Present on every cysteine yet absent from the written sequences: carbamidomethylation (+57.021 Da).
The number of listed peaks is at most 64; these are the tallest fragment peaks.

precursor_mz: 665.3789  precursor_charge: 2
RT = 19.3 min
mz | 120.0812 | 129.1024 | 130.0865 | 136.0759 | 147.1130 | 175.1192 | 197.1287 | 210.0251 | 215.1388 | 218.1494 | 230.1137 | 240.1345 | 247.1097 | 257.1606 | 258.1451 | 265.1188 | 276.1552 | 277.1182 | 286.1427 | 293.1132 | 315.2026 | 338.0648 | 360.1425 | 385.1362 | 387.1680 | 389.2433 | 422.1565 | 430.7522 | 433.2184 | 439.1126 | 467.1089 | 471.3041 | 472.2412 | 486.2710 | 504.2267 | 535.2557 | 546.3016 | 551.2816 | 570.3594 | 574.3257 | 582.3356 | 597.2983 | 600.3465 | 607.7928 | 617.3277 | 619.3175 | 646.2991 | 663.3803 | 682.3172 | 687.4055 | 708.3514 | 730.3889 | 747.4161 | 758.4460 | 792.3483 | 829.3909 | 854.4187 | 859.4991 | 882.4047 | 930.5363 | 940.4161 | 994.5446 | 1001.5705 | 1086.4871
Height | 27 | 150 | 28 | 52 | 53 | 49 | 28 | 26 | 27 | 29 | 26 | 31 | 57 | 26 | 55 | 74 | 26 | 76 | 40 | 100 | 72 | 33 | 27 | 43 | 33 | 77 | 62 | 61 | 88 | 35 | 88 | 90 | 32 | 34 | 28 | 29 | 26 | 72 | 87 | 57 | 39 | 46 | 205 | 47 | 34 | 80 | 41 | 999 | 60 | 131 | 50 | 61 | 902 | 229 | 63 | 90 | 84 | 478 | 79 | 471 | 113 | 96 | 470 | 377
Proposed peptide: LSQAATAIQTAVR
Confidence: almost certain, 99%
Modified residues: none
Molecular formula: C56H100N18O19
Calculated monoisotopic mass: 1328.7412 Da
Precursor error: +1.5 ppm
Intensity explained: 26%
Backbone bonds with an ion: 7 of 12
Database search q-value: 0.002
Measured neutral mass: 1328.743 Da
Order taken from the database: L1-Q3, Q9-V12
Peak assignments:
- 175.1192: y1
- 257.1606: y2-17
- 574.3257: y5
- 687.4055: y6
- 758.4460: y7
- 859.4991: y8
- 930.5363: y9
- 1001.5705: y10

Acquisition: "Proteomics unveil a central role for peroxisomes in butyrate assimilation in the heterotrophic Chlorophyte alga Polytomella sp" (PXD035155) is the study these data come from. The sample originates from Polytomella sp. SAG 198.80. Total cell proteins stacked in 12% SDS-PAGE, in-gel trypsin digestion; nanoLC-MS/MS on Ultimate 3000 RSLCnano with C18 column (80 min gradient) and Q Exactive HF; label-free MS1 quantification. Experimental condition: strain: SAG 198.80; material: cells; medium: HAP medium with acetate (1 gC/L); time: exponential growth phase. Proteins were digested with trypsin. The spectra were recorded on Q Exactive HF.